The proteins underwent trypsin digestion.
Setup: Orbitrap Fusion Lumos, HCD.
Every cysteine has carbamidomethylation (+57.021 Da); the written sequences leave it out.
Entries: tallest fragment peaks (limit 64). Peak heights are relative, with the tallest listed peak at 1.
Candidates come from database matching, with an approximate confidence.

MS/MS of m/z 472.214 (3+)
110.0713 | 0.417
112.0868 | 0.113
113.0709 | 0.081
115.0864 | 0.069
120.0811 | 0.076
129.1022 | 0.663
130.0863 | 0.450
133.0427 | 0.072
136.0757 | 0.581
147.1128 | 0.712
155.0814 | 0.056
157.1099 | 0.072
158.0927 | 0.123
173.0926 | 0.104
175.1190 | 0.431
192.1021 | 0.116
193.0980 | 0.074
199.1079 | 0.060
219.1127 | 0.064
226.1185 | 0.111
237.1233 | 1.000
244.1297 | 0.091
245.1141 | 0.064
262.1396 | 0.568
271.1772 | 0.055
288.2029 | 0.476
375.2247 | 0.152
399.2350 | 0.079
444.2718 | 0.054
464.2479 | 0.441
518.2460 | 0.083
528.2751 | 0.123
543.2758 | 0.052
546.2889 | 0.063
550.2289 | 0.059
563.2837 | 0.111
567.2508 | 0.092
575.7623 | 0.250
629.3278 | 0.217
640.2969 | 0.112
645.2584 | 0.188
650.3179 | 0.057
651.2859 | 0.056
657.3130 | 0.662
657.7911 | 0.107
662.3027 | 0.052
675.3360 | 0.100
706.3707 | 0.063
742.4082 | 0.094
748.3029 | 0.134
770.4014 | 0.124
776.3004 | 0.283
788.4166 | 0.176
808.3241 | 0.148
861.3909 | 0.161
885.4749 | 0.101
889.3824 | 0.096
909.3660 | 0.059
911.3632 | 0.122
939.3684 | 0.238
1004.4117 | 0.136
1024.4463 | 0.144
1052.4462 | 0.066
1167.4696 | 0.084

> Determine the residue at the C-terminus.
Lysine (K)

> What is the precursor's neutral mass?
Result 1413.620 Da; calc: (m/z − 1.00728) × 3.

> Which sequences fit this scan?
TYDRDNSGMIDK
Match confidence: 99%

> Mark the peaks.
a2 237.1233, y1 147.1128, y1-18 129.1022, Imm-Y 136.0757, y2 262.1396, y1-17 130.0863, y10^2 575.7623, y3 375.2247, Imm-R-17 112.0868, y5 563.2837, y10-17^2 567.2508, y2-18 244.1297, y9^2 518.2460, y2-17 245.1141, internal YDRD 550.2289, b8 909.3660, y6 650.3179

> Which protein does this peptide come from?
Programmed cell death protein 6 (PDCD6, O75340), residues 101 to 112.

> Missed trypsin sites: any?
Uncut after R4; total 1.

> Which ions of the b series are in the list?
b8.

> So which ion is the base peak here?
The m/z 237.1233 peak is a2, meaning the first 2 residues (TY), charge 1+, minus CO.